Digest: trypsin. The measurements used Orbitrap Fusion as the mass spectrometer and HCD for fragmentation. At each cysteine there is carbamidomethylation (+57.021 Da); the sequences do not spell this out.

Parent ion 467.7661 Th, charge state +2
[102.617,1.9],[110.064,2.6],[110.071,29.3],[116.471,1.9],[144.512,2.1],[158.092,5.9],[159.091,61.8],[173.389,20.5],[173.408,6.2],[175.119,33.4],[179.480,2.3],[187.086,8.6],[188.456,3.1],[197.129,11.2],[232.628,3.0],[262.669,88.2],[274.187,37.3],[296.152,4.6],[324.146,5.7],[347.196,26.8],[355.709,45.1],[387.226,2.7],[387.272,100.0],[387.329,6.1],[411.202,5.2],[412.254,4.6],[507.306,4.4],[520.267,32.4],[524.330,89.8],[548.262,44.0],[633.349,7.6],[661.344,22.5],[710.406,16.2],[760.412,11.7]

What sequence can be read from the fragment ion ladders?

With m/z 467.7661 and charge 2+, the precursor has a neutral mass of 933.518 Da.

The y series is read from the C-terminus and starts from water plus a proton (19.018):
y1 175.119: +156.101 = R
y2 274.187: +99.068 = V
y3 387.272: +113.085 = L/I
y4 524.330: +137.058 = H
y5 710.406: +186.076 = W
From the final y ion to the full peptide (MH+): 224.12 = an unassigned stretch

b series | from N-terminus | start H+ (1.007):
b(n) 411.202: +410.195 = an unassigned stretch
b(n) 548.262: +137.060 = H
b(n) 661.344: +113.082 = L/I
b(n) 760.412: +99.068 = V
Gap from the last b ion to MH+ - H2O: 156.10 = R

Putting the steps together: [224.12]WHLVR. This is not a full sequence. Mass does not tell L from I, so L stands for either.

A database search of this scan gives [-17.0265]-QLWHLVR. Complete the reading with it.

The gap of 224.12 is [-17.0265]-QL, calculated 224.116.
Total: 933.518 Da calculated, 933.518 Da from the precursor.

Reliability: 99%
Identified fragments: 110.07: Imm-H; 158.09: y1-NH3+; 159.09: Imm-W; 175.12: y1+; 197.13: a2+; 262.67: y4++; 274.19: y2+; 296.15: WH-CO internal; 324.15: WH internal; 347.20: y5-NH3++; 355.71: y5++; 387.27: y3+; 411.20: b3+; 412.25: y6++; 507.31: y4-NH3+; 520.27: a4+; 524.33: y4+; 548.26: b4+; 633.35: a5+; 661.34: b5+; 710.41: y5+; 760.41: b6+